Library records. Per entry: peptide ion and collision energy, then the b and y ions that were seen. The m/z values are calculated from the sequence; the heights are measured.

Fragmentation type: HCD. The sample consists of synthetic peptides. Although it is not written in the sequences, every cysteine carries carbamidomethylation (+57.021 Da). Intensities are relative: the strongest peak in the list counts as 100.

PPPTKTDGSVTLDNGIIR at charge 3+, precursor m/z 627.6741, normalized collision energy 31
productMz=175.119 | rel=16 | assignment=y1;
productMz=195.113 | rel=12 | assignment=b2;
productMz=288.203 | rel=6 | assignment=y2;
productMz=369.195 | rel=7 | assignment=b7^2;
productMz=393.213 | rel=4 | assignment=b4;
productMz=397.706 | rel=1 | assignment=b8^2;
productMz=400.735 | rel=3 | assignment=y7^2;
productMz=401.287 | rel=4 | assignment=y3;
productMz=441.222 | rel=3 | assignment=b9^2;
productMz=451.259 | rel=4 | assignment=y8^2;
productMz=458.309 | rel=15 | assignment=y4;
productMz=490.756 | rel=7 | assignment=b10^2;
productMz=521.308 | rel=6 | assignment=b5;
productMz=541.280 | rel=7 | assignment=b11^2;
productMz=572.352 | rel=55 | assignment=y5;
productMz=597.822 | rel=3 | assignment=b12^2;
productMz=655.335 | rel=6 | assignment=b13^2;
productMz=687.378 | rel=100 | assignment=y6;
productMz=712.357 | rel=3 | assignment=b14^2;
productMz=737.383 | rel=7 | assignment=b7;
productMz=744.904 | rel=5 | assignment=y14^2;
productMz=794.404 | rel=4 | assignment=b8;
productMz=795.428 | rel=5 | assignment=y15^2;
productMz=800.462 | rel=58 | assignment=y7;
productMz=843.955 | rel=27 | assignment=y16^2;
productMz=881.436 | rel=10 | assignment=b9;
productMz=892.481 | rel=46 | assignment=y17^2;
productMz=901.510 | rel=92 | assignment=y8;
productMz=980.505 | rel=10 | assignment=b10;
productMz=1000.579 | rel=11 | assignment=y9;
productMz=1081.552 | rel=5 | assignment=b11;
productMz=1087.611 | rel=2 | assignment=y10;
productMz=1144.632 | rel=8 | assignment=y11;
productMz=1259.659 | rel=4 | assignment=y12;
productMz=1360.707 | rel=4 | assignment=y13

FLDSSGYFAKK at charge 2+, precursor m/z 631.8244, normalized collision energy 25
productMz=147.113 | rel=8 | assignment=y1;
productMz=261.160 | rel=34 | assignment=b2;
productMz=275.208 | rel=53 | assignment=y2;
productMz=346.245 | rel=3 | assignment=y3;
productMz=376.187 | rel=15 | assignment=b3;
productMz=444.235 | rel=3 | assignment=y8^2;
productMz=463.219 | rel=3 | assignment=b4;
productMz=493.313 | rel=5 | assignment=y4;
productMz=501.748 | rel=24 | assignment=y9^2;
productMz=550.251 | rel=1 | assignment=b5;
productMz=558.772 | rel=23 | assignment=b10^2;
productMz=607.272 | rel=3 | assignment=b6;
productMz=656.377 | rel=2 | assignment=y5;
productMz=713.398 | rel=12 | assignment=y6;
productMz=770.336 | rel=3 | assignment=b7;
productMz=800.430 | rel=14 | assignment=y7;
productMz=887.462 | rel=26 | assignment=y8;
productMz=917.404 | rel=2 | assignment=b8;
productMz=988.441 | rel=32 | assignment=b9;
productMz=1002.489 | rel=100 | assignment=y9;
productMz=1115.573 | rel=9 | assignment=y10

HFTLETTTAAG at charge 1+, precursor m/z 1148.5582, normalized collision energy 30
productMz=285.135 | rel=100 | assignment=b2;
productMz=386.182 | rel=51 | assignment=b3;
productMz=499.266 | rel=33 | assignment=b4;
productMz=628.309 | rel=62 | assignment=b5;
productMz=729.357 | rel=30 | assignment=b6;
productMz=931.452 | rel=31 | assignment=b8;
productMz=1002.489 | rel=36 | assignment=b9

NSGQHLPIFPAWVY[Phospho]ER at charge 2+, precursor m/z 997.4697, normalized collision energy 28
productMz=175.119 | rel=5 | assignment=y1;
productMz=387.162 | rel=2 | assignment=b4;
productMz=524.221 | rel=29 | assignment=b5;
productMz=547.191 | rel=5 | assignment=y3;
productMz=637.305 | rel=83 | assignment=b6;
productMz=646.260 | rel=4 | assignment=y4;
productMz=734.358 | rel=2 | assignment=b7;
productMz=804.392 | rel=5 | assignment=y12^2;
productMz=832.339 | rel=5 | assignment=y5;
productMz=847.442 | rel=6 | assignment=b8;
productMz=896.932 | rel=4 | assignment=y14^2;
productMz=940.448 | rel=2 | assignment=y15^2;
productMz=994.510 | rel=11 | assignment=b9;
productMz=1000.429 | rel=29 | assignment=y7;
productMz=1147.497 | rel=13 | assignment=y8;
productMz=1162.600 | rel=1 | assignment=b11;
productMz=1357.634 | rel=100 | assignment=y10;
productMz=1447.748 | rel=1 | assignment=b13;
productMz=1470.718 | rel=9 | assignment=y11

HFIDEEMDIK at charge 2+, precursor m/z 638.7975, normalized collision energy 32
productMz=147.113 | rel=72 | assignment=y1;
productMz=260.197 | rel=77 | assignment=y2;
productMz=285.135 | rel=100 | assignment=b2;
productMz=375.224 | rel=14 | assignment=y3;
productMz=398.219 | rel=16 | assignment=b3;
productMz=506.264 | rel=16 | assignment=y4;
productMz=513.246 | rel=10 | assignment=b4;
productMz=642.288 | rel=18 | assignment=b5;
productMz=764.349 | rel=11 | assignment=y6;
productMz=771.331 | rel=33 | assignment=b6;
productMz=879.376 | rel=31 | assignment=y7;
productMz=992.461 | rel=78 | assignment=y8;
productMz=1017.398 | rel=83 | assignment=b8;
productMz=1139.529 | rel=75 | assignment=y9

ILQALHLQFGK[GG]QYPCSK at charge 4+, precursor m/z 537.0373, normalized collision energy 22
productMz=147.113 | rel=1 | assignment=y1;
productMz=227.175 | rel=27 | assignment=b2;
productMz=246.118 | rel=1 | assignment=y4^2;
productMz=355.234 | rel=3 | assignment=b3;
productMz=391.679 | rel=1 | assignment=y6^2;
productMz=426.271 | rel=1 | assignment=b4;
productMz=455.266 | rel=2 | assignment=b11^3;
productMz=491.228 | rel=25 | assignment=y4;
productMz=497.953 | rel=1 | assignment=b12^3;
productMz=512.748 | rel=2 | assignment=y7^2;
productMz=541.258 | rel=1 | assignment=y8^2;
productMz=552.307 | rel=6 | assignment=b13^3;
productMz=573.959 | rel=2 | assignment=y13^3;
productMz=597.638 | rel=15 | assignment=y14^3;
productMz=614.793 | rel=3 | assignment=y9^2;
productMz=640.325 | rel=100 | assignment=y15^3;
productMz=654.292 | rel=10 | assignment=y5;
productMz=667.012 | rel=2 | assignment=b16^3;
productMz=678.019 | rel=55 | assignment=y16^3;
productMz=678.822 | rel=1 | assignment=y10^2;
productMz=735.364 | rel=2 | assignment=y11^2;
productMz=782.350 | rel=6 | assignment=y6;
productMz=803.893 | rel=2 | assignment=y12^2;
productMz=860.435 | rel=2 | assignment=y13^2;
productMz=895.954 | rel=4 | assignment=y14^2

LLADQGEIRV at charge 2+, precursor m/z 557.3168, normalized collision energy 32
productMz=227.175 | rel=34 | assignment=b2;
productMz=274.187 | rel=5 | assignment=y2;
productMz=298.213 | rel=4 | assignment=b3;
productMz=351.201 | rel=2 | assignment=y6^2;
productMz=387.271 | rel=11 | assignment=y3;
productMz=408.714 | rel=1 | assignment=y7^2;
productMz=413.239 | rel=3 | assignment=b4;
productMz=500.775 | rel=2 | assignment=y9^2;
productMz=516.314 | rel=3 | assignment=y4;
productMz=573.336 | rel=26 | assignment=y5;
productMz=701.394 | rel=36 | assignment=y6;
productMz=816.421 | rel=33 | assignment=y7;
productMz=887.458 | rel=100 | assignment=y8;
productMz=1000.542 | rel=12 | assignment=y9

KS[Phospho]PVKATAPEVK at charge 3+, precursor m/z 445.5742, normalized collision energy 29
productMz=147.113 | rel=41 | assignment=y1;
productMz=236.642 | rel=11 | assignment=y4^2;
productMz=246.181 | rel=75 | assignment=y2;
productMz=296.101 | rel=21 | assignment=b2;
productMz=346.181 | rel=12 | assignment=b6^2;
productMz=375.224 | rel=4 | assignment=y3;
productMz=396.704 | rel=4 | assignment=b7^2;
productMz=422.250 | rel=12 | assignment=y8^2;
productMz=432.223 | rel=2 | assignment=b8^2;
productMz=472.277 | rel=100 | assignment=y4;
productMz=480.749 | rel=2 | assignment=b9^2;
productMz=492.222 | rel=21 | assignment=b4;
productMz=520.311 | rel=18 | assignment=y10^2;
productMz=543.314 | rel=41 | assignment=y5;
productMz=545.271 | rel=9 | assignment=b10^2;
productMz=594.805 | rel=2 | assignment=b11^2;
productMz=603.810 | rel=4 | assignment=y11^2;
productMz=620.317 | rel=12 | assignment=b5;
productMz=644.361 | rel=54 | assignment=y6;
productMz=691.354 | rel=2 | assignment=b6;
productMz=715.398 | rel=48 | assignment=y7;
productMz=792.402 | rel=7 | assignment=b7;
productMz=843.493 | rel=16 | assignment=y8;
productMz=863.439 | rel=9 | assignment=b8;
productMz=1089.534 | rel=2 | assignment=b10

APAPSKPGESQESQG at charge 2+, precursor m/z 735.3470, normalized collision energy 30
productMz=169.097 | rel=86 | assignment=b2;
productMz=204.098 | rel=31 | assignment=y2;
productMz=240.134 | rel=69 | assignment=b3;
productMz=291.130 | rel=36 | assignment=y3;
productMz=337.187 | rel=6 | assignment=b4;
productMz=420.173 | rel=7 | assignment=y4;
productMz=424.219 | rel=9 | assignment=b5;
productMz=525.764 | rel=6 | assignment=b11^2;
productMz=552.314 | rel=28 | assignment=b6;
productMz=590.286 | rel=31 | assignment=b12^2;
productMz=615.784 | rel=100 | assignment=y12^2;
productMz=633.802 | rel=26 | assignment=b13^2;
productMz=635.263 | rel=5 | assignment=y6;
productMz=651.302 | rel=18 | assignment=y13^2;
productMz=697.831 | rel=18 | assignment=b14^2;
productMz=699.828 | rel=39 | assignment=y14^2;
productMz=835.431 | rel=14 | assignment=b9;
productMz=918.380 | rel=65 | assignment=y9;
productMz=922.463 | rel=14 | assignment=b10;
productMz=1046.475 | rel=12 | assignment=y10;
productMz=1050.521 | rel=25 | assignment=b11;
productMz=1133.507 | rel=13 | assignment=y11;
productMz=1179.564 | rel=51 | assignment=b12;
productMz=1230.560 | rel=88 | assignment=y12;
productMz=1266.596 | rel=34 | assignment=b13;
productMz=1301.597 | rel=35 | assignment=y13

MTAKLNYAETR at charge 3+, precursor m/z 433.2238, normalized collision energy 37
productMz=175.119 | rel=67 | assignment=y1;
productMz=233.095 | rel=3 | assignment=b2;
productMz=276.167 | rel=35 | assignment=y2;
productMz=405.209 | rel=14 | assignment=y3;
productMz=432.228 | rel=22 | assignment=b4;
productMz=476.246 | rel=24 | assignment=y4;
productMz=497.769 | rel=6 | assignment=y8^2;
productMz=639.310 | rel=20 | assignment=y5;
productMz=659.354 | rel=100 | assignment=b6;
productMz=753.353 | rel=44 | assignment=y6;
productMz=866.437 | rel=47 | assignment=y7;
productMz=994.532 | rel=6 | assignment=y8

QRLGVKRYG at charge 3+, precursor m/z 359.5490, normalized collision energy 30
productMz=239.103 | rel=10 | assignment=y2;
productMz=262.153 | rel=5 | assignment=y4^2;
productMz=285.167 | rel=12 | assignment=b2;
productMz=311.687 | rel=6 | assignment=y5^2;
productMz=340.198 | rel=9 | assignment=y6^2;
productMz=395.204 | rel=42 | assignment=y3;
productMz=396.740 | rel=10 | assignment=y7^2;
productMz=455.272 | rel=46 | assignment=b4;
productMz=474.791 | rel=13 | assignment=y8^2;
productMz=523.299 | rel=100 | assignment=y4;
productMz=554.341 | rel=9 | assignment=b5;
productMz=622.367 | rel=10 | assignment=y5;
productMz=679.389 | rel=16 | assignment=y6;
productMz=792.473 | rel=6 | assignment=y7

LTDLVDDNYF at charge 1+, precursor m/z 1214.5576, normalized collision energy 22
productMz=330.166 | rel=7 | assignment=b3;
productMz=443.250 | rel=11 | assignment=b4;
productMz=542.318 | rel=24 | assignment=b5;
productMz=657.345 | rel=18 | assignment=b6;
productMz=673.246 | rel=7 | assignment=y5;
productMz=772.372 | rel=23 | assignment=b7;
productMz=885.399 | rel=5 | assignment=y7;
productMz=886.415 | rel=27 | assignment=b8;
productMz=1000.426 | rel=5 | assignment=y8;
productMz=1049.479 | rel=100 | assignment=b9